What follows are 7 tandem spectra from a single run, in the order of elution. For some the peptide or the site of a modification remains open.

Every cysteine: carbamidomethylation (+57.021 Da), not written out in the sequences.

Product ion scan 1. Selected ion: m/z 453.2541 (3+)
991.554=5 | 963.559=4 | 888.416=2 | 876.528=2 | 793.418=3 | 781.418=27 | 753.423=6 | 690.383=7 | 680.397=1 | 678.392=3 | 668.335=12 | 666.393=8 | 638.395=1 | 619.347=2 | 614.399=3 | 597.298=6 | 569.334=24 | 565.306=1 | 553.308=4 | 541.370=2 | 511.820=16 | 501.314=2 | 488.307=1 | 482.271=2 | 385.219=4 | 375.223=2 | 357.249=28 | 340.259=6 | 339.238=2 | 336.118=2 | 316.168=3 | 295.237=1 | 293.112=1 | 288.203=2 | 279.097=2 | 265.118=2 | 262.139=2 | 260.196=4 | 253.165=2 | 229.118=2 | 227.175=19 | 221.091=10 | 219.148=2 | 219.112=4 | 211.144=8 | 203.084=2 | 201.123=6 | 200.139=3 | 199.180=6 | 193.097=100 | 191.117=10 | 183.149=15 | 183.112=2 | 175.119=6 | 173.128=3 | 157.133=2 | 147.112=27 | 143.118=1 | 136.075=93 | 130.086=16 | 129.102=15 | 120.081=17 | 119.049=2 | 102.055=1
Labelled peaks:
m/z 147.112: y1 +K
m/z 260.196: y2 +I
m/z 357.249: y3 +P
m/z 541.370: y5 +AI
m/z 511.820: y9^2+
m/z 569.334: y10^2+ +D
m/z 221.091: b2 +GY
m/z 336.118: b3 +D
m/z 888.416: b8
m/z 129.102: y1-18
m/z 130.086: y1-17
m/z 339.238: y3-18
m/z 193.097: a2
m/z 183.149: IP-28 internal
m/z 201.123: DL-28 internal
m/z 211.144: IP internal
m/z 229.118: DL internal
m/z 279.097: YD internal
m/z 385.219: DLR internal
m/z 482.271: DLRP internal
m/z 136.075: imm. Y
Best candidate: GYDLRPDAIPIK
Probability correct: 0.99
Other possibilities: nothing close
Calculated mass: 1356.7402 Da; Precursor error: +0.2 ppm; Protein: Nebulin (NEB, P20929)

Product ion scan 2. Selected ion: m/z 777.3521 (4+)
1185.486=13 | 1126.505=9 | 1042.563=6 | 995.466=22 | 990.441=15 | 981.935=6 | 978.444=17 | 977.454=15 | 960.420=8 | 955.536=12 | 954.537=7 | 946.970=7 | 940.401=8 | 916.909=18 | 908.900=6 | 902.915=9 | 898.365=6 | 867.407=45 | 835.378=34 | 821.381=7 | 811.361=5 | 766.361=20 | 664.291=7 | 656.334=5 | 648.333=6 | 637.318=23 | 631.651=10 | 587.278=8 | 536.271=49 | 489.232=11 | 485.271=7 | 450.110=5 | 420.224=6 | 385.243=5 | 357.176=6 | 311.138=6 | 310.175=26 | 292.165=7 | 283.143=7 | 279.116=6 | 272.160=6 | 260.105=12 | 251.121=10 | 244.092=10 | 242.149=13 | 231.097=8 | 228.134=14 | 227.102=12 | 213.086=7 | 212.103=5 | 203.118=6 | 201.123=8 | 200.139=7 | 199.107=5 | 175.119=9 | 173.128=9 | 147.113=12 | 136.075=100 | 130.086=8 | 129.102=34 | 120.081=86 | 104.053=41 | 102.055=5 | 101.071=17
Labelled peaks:
m/z 147.113: y1 +K
m/z 310.175: y2 +Y
m/z 536.271: y4 +PE
m/z 637.318: y5 +T
m/z 766.361: y6 +E
m/z 867.407: y7 +T
m/z 995.466: y8 +Q
m/z 1126.505: y9 +M
m/z 292.165: b2 +KY
m/z 420.224: b3 +Q
m/z 664.291: b5 +ED
m/z 811.361: b6 +F
m/z 940.401: b7 +E
m/z 1185.486: b9 +NM
m/z 835.378: b13^2+
m/z 916.909: b14^2+ +Y
m/z 990.441: b15^2+ +F
m/z 129.102: y1-18
m/z 130.086: y1-17
m/z 977.454: y8-18
m/z 978.444: y8-17
m/z 489.232: y8-18^2+
m/z 981.935: b15-17^2+
m/z 199.107: TP internal
m/z 213.086: TE-18 internal
m/z 227.102: PE internal
m/z 231.097: TE internal
m/z 242.149: QI internal
m/z 244.092: EN internal
m/z 251.121: FM-28 internal
m/z 260.105: MQ internal
m/z 279.116: FM internal
m/z 283.143: YF-28 internal
m/z 311.138: YF internal
m/z 357.176: DQI internal
m/z 485.271: KDQI internal
m/z 101.071: imm. Q
m/z 102.055: imm. E
m/z 104.053: imm. M
m/z 120.081: imm. F
m/z 136.075: imm. Y
Best candidate: KYQEDFENMKDQIYFMQTETPEYK picked at isotope +1
Probability correct: 0.90
Other possibilities: nothing close
Calculated mass: 3104.3783 Da; Protein: Nebulin (NEB, P20929)

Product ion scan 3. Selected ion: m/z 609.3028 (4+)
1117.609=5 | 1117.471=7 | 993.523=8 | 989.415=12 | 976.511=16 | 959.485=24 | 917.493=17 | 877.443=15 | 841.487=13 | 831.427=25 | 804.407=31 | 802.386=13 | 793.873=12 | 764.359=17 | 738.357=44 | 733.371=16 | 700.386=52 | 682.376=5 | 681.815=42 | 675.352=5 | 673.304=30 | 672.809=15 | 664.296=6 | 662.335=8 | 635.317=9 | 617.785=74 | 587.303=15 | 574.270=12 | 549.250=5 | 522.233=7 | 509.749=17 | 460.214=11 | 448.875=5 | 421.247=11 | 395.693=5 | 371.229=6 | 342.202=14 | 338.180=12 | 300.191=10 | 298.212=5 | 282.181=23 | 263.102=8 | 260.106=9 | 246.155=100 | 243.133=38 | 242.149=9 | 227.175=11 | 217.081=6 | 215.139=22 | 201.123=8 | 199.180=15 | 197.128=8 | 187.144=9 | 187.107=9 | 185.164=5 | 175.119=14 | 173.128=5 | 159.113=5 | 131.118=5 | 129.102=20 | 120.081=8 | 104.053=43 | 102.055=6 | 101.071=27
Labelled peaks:
m/z 175.119: y1 +R
m/z 246.155: y2 +A
m/z 675.352: y6
m/z 338.180: y6^2+
m/z 395.693: y7^2+ +D
m/z 460.214: y8^2+ +E
m/z 509.749: y9^2+ +V
m/z 574.270: y10^2+ +E
m/z 617.785: y11^2+ +S
m/z 681.815: y12^2+ +Q
m/z 738.357: y13^2+ +L
m/z 802.386: y14^2+ +Q
m/z 371.229: b3 +KLE
m/z 587.303: b5 +TD
m/z 700.386: b6 +L
m/z 831.427: b7 +M
m/z 959.485: b8 +Q
m/z 672.809: y12-18^2+
m/z 673.304: y12-17^2+
m/z 793.873: y14-17^2+
m/z 682.376: b6-18
m/z 215.139: LE-28 internal
m/z 217.081: TD internal
m/z 242.149: QL internal
m/z 243.133: LE internal
m/z 260.106: MQ internal
m/z 101.071: imm. Q
m/z 102.055: imm. E
m/z 104.053: imm. M
Best candidate: KLETDLMQLQSEVEDASRDAR
Probability correct: 0.99
Other possibilities: nothing close
Calculated mass: 2433.1806 Da; Precursor error: +0.6 ppm; Protein: Myosin-3 (MYH3, P11055)

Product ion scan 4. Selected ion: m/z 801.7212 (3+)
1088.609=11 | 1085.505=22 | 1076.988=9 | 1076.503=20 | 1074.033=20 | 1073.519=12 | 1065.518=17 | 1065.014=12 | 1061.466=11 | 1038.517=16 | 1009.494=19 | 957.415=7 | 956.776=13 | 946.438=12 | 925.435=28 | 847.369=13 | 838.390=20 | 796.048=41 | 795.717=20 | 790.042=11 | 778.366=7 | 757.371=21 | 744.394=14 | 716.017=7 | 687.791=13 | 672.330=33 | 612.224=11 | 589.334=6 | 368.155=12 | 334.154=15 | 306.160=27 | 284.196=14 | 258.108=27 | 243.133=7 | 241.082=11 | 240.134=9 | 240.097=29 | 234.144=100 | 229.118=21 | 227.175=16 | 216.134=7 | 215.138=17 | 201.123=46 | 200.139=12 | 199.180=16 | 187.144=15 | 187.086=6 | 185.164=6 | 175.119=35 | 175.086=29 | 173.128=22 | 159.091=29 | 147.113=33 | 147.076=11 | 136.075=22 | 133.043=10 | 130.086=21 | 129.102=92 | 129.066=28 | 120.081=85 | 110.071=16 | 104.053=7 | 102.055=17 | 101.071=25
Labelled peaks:
m/z 147.113: y1 +K
m/z 234.144: y2 +S
m/z 778.366: y7
m/z 925.435: y8 +F
m/z 1038.517: y9 +L
m/z 1009.494: y17^2+
m/z 1073.519: y18^2+ +Q
m/z 716.017: y18^3+
m/z 258.108: b2 +EQ
m/z 1085.505: b18^2+
m/z 129.102: y1-18
m/z 130.086: y1-17
m/z 216.134: y2-18
m/z 1065.014: y18-17^2+
m/z 240.097: b2-18
m/z 241.082: b2-17
m/z 368.155: b3-18
m/z 612.224: b5-18
m/z 1076.503: b18-18^2+
m/z 1076.988: b18-17^2+
m/z 102.055: a1
m/z 795.717: precursor-18^3+
m/z 796.048: precursor-17^3+
m/z 199.180: LL-28 internal
m/z 227.175: LL internal
m/z 101.071: imm. Q
m/z 120.081: imm. F
m/z 1065.518: y18-17^2+ M+1
Best candidate: EQQDEFKEAFLLFDRTGDSK
Probability correct: 0.90
Other possibilities: nothing close
Calculated mass: 2402.1390 Da; Precursor error: +1.1 ppm; Protein: Myosin light chain 1/3, skeletal muscle isoform (MYL1, P05976)

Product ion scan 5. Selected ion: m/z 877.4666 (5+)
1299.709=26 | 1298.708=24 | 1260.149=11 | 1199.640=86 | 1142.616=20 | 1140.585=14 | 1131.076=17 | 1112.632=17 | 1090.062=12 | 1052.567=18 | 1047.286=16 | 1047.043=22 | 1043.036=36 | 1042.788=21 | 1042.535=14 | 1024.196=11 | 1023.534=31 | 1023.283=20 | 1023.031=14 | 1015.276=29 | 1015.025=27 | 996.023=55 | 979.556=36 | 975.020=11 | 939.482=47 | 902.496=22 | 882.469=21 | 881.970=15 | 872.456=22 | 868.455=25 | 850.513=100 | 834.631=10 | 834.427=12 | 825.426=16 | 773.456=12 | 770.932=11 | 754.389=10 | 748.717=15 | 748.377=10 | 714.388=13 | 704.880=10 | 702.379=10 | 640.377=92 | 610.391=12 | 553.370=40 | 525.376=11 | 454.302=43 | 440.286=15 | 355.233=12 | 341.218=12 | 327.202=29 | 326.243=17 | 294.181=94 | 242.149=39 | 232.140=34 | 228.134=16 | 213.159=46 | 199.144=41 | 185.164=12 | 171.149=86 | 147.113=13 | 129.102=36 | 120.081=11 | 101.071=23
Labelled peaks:
m/z 147.113: y1 +K
m/z 294.181: y2 +F
m/z 825.426: y14^2+
m/z 881.970: y15^2+ +L
m/z 939.482: y16^2+ +D
m/z 996.023: y17^2+ +L
m/z 1052.567: y18^2+ +L
m/z 872.456: y23^3+
m/z 1023.534: y27^3+
m/z 199.144: b2 +VV
m/z 327.202: b3 +Q
m/z 129.102: y1-18
m/z 1131.076: b21-18^2+
m/z 171.149: a2
m/z 101.071: imm. Q
m/z 120.081: imm. F
m/z 882.469: y15^2+ M+1
Best candidate: VVQCSDLGLDKVPKDLPPDTTLLDLQNNKITEIKDGDFK picked at isotope +1
Probability correct: 0.90
Other possibilities: nothing close
Calculated mass: 4381.2727 Da; Protein: Decorin (DCN, P07585)

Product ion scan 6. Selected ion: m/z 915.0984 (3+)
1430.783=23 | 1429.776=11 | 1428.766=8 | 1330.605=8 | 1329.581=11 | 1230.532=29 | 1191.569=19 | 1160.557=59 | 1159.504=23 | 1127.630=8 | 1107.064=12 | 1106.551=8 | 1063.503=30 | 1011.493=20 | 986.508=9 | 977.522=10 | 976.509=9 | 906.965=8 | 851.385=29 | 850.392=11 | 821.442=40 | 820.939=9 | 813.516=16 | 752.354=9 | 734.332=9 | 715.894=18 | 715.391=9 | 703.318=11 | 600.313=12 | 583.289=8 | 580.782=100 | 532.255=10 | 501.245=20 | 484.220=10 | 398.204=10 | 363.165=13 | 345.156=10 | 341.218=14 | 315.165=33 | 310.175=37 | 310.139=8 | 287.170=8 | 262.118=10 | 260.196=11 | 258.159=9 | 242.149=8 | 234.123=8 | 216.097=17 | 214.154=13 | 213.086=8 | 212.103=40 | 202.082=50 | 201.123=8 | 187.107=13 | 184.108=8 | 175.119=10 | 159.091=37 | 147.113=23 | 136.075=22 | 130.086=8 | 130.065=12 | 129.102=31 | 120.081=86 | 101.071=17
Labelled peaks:
m/z 147.113: y1 +K
m/z 310.175: y2 +Y
m/z 752.354: y7
m/z 1063.503: y10 +PDV
m/z 532.255: y10^2+
m/z 1160.557: y11 +P
m/z 580.782: y11^2+
m/z 363.165: b3 +FSQ
m/z 734.332: b6 +EEI
m/z 129.102: y1-18
m/z 130.086: y1-17
m/z 345.156: b3-18
m/z 310.139: PPD internal
m/z 101.071: imm. Q
m/z 120.081: imm. F
m/z 136.075: imm. Y
m/z 159.091: imm. W
Best candidate: FSQEEIKNMWAAFPPDVGGNVDYK picked at isotope +1
Probability correct: 0.65
Other possibilities: FSQEEIKN[+0.9840]MWAAFPPDVGGNVDYK, probability 0.25
A deamidated peptide is hard to tell from a heavier isotope of the unmodified one.
Protein: Myosin regulatory light chain 11 (MYL11, Q96A32)

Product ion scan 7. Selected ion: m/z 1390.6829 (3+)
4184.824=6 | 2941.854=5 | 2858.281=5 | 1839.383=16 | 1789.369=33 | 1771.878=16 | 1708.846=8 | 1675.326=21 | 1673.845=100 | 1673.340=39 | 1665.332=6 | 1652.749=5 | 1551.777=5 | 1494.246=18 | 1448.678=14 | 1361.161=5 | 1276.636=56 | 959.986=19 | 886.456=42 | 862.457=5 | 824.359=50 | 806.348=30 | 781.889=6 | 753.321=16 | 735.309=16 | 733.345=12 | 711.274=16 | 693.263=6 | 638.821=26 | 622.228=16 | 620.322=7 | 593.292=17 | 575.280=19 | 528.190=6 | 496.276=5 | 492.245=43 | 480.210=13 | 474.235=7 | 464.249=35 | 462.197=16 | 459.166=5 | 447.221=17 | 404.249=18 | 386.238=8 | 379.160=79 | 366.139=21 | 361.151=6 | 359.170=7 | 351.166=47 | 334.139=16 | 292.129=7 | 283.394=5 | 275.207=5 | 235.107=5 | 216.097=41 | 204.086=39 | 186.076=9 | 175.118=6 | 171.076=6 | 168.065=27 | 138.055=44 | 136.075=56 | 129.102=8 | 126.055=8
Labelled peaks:
m/z 275.207: y2 +KK
m/z 404.249: y3 +E
m/z 620.322: y5 +TD
m/z 862.457: y7 +NK
m/z 1276.636: y11
m/z 638.821: y11^2+
m/z 1448.678: y13 +GD
m/z 886.456: y16^2+ +PLL
m/z 959.986: y17^2+ +F
m/z 1494.246: y28^2+
m/z 1673.340: y31^2+ +PFN
m/z 1708.846: y32^2+ +A
m/z 1839.383: y34^2+ +TC
m/z 216.097: b3 +SGA
m/z 379.160: b4 +Y
m/z 492.245: b5 +I
m/z 593.292: b6 +T
m/z 753.321: b7 +C
m/z 824.359: b8 +A
m/z 129.102: y1-18
m/z 386.238: y3-18
m/z 361.151: b4-18
m/z 474.235: b5-18
m/z 575.280: b6-18
m/z 735.309: b7-18
m/z 806.348: b8-18
m/z 351.166: a4
m/z 464.249: a5
m/z 235.107: AY internal
m/z 292.129: GAY internal
m/z 359.170: PFN internal
m/z 496.276: PLLGD internal
m/z 136.075: imm. Y
m/z 1673.845: y31^2+ M+1
Best candidate: SGAYITCAPFNPAATESIATNIFPLLGDPTSENKTDEKK picked at isotope +1
Probability correct: 0.65
Other possibilities: SGAYITCAPFN[+0.9840]PAATESIATNIFPLLGDPTSENKTDEKK, probability 0.25
A deamidated peptide is hard to tell from a heavier isotope of the unmodified one.
Protein: Reticulon-4 (RTN4, Q9NQC3)

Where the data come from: The sample was obtained from Homo sapiens. Sample conditions: method: strong cation exchange fractionation; extract: strong cation exchange peptide fraction; fraction: SCX fraction 5. Proteolysis was carried out with trypsin. The experiment used HCD for fragmentation.